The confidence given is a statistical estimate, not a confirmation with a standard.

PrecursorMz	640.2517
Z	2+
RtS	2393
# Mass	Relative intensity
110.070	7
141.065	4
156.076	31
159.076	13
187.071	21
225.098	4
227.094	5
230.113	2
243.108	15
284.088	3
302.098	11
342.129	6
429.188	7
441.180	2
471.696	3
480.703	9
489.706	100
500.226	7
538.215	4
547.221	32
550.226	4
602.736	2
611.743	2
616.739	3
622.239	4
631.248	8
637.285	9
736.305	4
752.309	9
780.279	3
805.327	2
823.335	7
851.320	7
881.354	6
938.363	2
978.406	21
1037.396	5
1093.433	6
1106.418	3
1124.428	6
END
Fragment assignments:
156.08  y1
243.11  y2
429.19  y3
500.23  y4
637.29  y5
752.31  y6
881.35  y7
441.18  y7^2
978.41  y8
489.71  y8^2
1093.43  y9
547.22  y9^2
611.74  y10^2
187.07  b2
302.10  b3
780.28  b7
851.32  b8
1037.40  b9
1124.43  b10
225.10  y2-H2O
480.70  y8-H2O^2
538.22  y9-H2O^2
602.74  y10-H2O^2
284.09  b3-H2O
1106.42  b10-H2O
159.08  a2
631.25  p-H2O^2
342.13  internal-EDP
550.23  internal-PEDHA
736.31  internal-PEDHAW
110.07  imm(H)
Candidates, best first:
1. GEDPEDHAWSH [99%]
Modifications: none; Monoisotopic mass: 1278.4901 Da; Precursor error: -1.0 ppm; Intensity explained: 92%; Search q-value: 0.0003; Measured neutral mass: 1278.489 Da; Order taken from the database: none

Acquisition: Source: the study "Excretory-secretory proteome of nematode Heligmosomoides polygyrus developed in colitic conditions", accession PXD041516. The sample comes from Heligmosomoides polygyrus bakeri. The study compares the excretory-secretory proteins of Heligmosomoides polygyrus bakeri fourth-stage larvae, males and females, that developed in mice with dextran sulphate sodium-induced colitis or in untreated control mice. Larvae were collected six days after infection, cultured by sex, and their secreted proteins identified by LC-MS/MS. The sample: material: excretory-secretory products; time: L4 stage (6 days post infection). The proteins underwent trypsin digestion. Source instrument: LTQ Orbitrap Elite.